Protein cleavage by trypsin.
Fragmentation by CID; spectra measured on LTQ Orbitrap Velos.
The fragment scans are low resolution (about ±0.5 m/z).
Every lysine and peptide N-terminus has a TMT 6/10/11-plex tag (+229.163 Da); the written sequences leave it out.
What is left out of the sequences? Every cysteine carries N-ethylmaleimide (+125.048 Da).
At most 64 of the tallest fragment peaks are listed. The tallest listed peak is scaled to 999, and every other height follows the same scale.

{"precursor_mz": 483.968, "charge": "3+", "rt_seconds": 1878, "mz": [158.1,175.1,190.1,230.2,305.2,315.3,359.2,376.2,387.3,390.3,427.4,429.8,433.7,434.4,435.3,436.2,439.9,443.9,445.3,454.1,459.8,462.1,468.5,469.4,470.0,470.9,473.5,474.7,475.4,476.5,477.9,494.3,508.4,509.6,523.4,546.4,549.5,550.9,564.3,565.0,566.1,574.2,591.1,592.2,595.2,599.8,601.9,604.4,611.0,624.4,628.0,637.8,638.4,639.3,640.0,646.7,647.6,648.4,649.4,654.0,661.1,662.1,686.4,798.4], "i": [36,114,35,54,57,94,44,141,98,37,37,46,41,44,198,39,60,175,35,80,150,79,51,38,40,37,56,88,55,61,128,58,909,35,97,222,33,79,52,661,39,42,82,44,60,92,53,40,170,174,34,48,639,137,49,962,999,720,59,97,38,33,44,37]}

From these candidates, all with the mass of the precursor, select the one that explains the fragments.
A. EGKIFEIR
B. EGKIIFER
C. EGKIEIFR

(C)

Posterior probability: 0.99
Fragment ions:
175.1	y1 +R
435.3	y3 +IF
564.3	y4 +E
546.4	y7(2+) +GKI
359.2	b1 +E
387.3	b3(2+) +GK
443.9	b4(2+) +I
508.4	b5(2+) +E
565.0	b6(2+) +I
638.4	b7(2+) +F
436.2	y3 iso1